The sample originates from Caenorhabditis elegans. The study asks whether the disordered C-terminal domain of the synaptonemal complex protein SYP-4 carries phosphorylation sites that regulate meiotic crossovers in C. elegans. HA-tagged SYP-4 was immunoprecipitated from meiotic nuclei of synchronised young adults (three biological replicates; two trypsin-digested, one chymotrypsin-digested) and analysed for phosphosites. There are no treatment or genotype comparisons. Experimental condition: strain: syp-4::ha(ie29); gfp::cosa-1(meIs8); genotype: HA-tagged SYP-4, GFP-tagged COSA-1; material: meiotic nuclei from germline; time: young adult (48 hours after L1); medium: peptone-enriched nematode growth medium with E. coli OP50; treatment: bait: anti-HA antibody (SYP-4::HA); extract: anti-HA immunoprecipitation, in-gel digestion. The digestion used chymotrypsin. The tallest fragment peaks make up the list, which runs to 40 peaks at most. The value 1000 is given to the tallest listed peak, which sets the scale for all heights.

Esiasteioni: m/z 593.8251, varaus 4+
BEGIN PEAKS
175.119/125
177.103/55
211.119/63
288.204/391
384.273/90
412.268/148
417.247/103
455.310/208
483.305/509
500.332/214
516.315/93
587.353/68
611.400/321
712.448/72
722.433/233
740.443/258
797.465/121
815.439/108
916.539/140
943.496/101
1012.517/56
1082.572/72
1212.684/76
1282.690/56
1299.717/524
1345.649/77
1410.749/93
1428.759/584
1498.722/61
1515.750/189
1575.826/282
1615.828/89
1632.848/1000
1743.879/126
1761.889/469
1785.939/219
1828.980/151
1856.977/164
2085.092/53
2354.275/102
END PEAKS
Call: ARAIAKEGFESIRQGGNAVEIR
Reliability: 99%
Modifications: none
Chemical formula: C101H170N34O32
Share of listed intensity explained: 89%
Bond coverage: 15 of 21
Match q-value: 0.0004
Peptide ends: one end was not made by the enzyme
Order not shown by the fragments: A1-I4, I12-R13, G15-N17
Fragment annotation: 175.119 is y1, 211.119 is b2-NH3, 288.204 is y2, 384.273 is a4, 412.268 is b4, 417.247 is y3, 455.310 is a5, 483.305 is b5, 516.315 is y4, 587.353 is y5, 611.400 is b6, 712.448 is a7, 722.433 is b7-H2O, 740.443 is b7, 797.465 is b8, 815.439 is y8, 943.496 is y9, 1082.572 is y10-NH3, 1212.684 is y11, 1282.690 is y12-NH3, 1299.717 is y12, 1410.749 is y13-H2O, 1428.759 is y13, 1575.826 is y14, 1615.828 is y15-NH3, 1632.848 is y15, 1743.879 is y16-H2O, 1761.889 is y16, 1785.939 is b17, 1828.980 is a18, 1856.977 is b18, 2085.092 is b20